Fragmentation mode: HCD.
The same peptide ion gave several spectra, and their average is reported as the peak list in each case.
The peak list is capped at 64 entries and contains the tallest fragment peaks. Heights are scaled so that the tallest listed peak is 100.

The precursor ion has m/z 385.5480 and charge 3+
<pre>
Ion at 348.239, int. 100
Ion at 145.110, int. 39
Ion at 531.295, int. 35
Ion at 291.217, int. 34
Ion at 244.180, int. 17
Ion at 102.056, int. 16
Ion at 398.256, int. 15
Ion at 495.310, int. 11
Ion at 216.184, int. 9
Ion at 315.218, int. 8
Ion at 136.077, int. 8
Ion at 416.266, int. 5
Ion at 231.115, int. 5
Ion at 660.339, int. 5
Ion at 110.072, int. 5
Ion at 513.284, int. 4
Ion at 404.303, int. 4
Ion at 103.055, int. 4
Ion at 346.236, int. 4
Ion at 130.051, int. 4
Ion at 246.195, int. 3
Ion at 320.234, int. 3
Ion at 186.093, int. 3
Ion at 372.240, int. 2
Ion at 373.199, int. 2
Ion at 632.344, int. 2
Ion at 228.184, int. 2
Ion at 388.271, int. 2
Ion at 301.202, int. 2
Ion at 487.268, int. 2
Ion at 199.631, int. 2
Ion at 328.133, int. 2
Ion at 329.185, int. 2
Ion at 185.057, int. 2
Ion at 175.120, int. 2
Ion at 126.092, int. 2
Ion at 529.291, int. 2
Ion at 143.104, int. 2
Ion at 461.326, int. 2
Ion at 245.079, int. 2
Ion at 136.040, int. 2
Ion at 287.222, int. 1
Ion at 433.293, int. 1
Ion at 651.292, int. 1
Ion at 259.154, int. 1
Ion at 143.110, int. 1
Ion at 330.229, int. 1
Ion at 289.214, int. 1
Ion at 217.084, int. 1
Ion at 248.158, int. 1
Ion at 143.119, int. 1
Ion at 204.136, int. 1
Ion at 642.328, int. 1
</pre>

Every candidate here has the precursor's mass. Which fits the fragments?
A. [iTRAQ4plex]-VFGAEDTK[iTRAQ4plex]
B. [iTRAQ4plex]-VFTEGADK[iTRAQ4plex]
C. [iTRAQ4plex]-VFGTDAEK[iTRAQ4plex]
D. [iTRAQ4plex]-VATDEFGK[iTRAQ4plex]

Option D. Matching the b and y ions to the spectrum gives 2 for A, 2 for B, 2 for C and 9 for D.

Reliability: confident
Assignments: immonium E = 102.056 | intact tag = 145.110 | a1+ = 216.184 | int. TD = 217.084 | b1+ = 244.180 | int. DE = 245.079 | y3++ = 248.158 | a2+ = 287.222 | y1+ = 291.217 | b2+ = 315.218 | y2-H2O+ = 330.229 | y2+ = 348.239 | a3+ = 388.271 | b3-H2O+ = 398.256 | b3+ = 416.266 | y3+ = 495.310 | b4-H2O+ = 513.284 | b4+ = 531.295 | a5+ = 632.344 | b5-H2O+ = 642.328 | b5+ = 660.339